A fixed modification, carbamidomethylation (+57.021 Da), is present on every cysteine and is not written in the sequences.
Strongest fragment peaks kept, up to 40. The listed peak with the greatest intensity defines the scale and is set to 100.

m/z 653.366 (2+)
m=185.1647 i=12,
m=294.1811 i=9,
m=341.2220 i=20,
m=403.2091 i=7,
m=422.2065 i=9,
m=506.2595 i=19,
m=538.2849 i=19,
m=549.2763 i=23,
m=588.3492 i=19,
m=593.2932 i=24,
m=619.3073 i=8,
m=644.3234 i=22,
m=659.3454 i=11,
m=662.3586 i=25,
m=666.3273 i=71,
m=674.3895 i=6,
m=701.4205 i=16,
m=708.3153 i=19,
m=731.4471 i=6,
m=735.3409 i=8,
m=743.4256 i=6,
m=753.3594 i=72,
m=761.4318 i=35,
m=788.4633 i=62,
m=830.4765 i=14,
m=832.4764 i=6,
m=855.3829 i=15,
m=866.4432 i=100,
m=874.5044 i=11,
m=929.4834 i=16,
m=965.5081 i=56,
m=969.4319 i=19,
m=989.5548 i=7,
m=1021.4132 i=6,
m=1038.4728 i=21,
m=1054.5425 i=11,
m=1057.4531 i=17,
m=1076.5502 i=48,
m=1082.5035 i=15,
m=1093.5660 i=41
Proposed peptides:
- LVQVLSPFSGMK (99%)
Molecular formula: C60H100N14O16S | Monoisotopic mass: 1304.7162 Da | Matched intensity: 48% | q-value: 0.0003 | From protein: 2-methoxy-6-polyprenyl-1,4-benzoquinol methylase, mitochondrial (COQ5, A0A7S0VRP3) | Protein positions: 59-70 | Precursor neutral mass: 1304.717 Da | Stretches of unproven order: L1-V2, P7-F8, S9-K12
Peak assignments:
a2+	185.1647
b3+	341.2220
y4+	422.2065
y10-H2O++	538.2849
y6+	666.3273
y7+	753.3594
y8+	866.4432
y9+	965.5081
y10-NH3+	1076.5502
y10+	1093.5660

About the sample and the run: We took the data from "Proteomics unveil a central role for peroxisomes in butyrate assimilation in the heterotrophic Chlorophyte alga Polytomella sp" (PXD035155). Material from Polytomella sp. SAG 198.80 was analysed. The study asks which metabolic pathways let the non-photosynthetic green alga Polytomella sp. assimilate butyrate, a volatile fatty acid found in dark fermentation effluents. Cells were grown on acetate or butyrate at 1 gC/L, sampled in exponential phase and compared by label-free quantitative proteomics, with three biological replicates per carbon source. Experimental condition: strain: SAG 198.80; material: cells; medium: HBP medium with butyrate (1 gC/L); time: exponential growth phase. The proteins underwent trypsin digestion. Instrument: Q Exactive HF.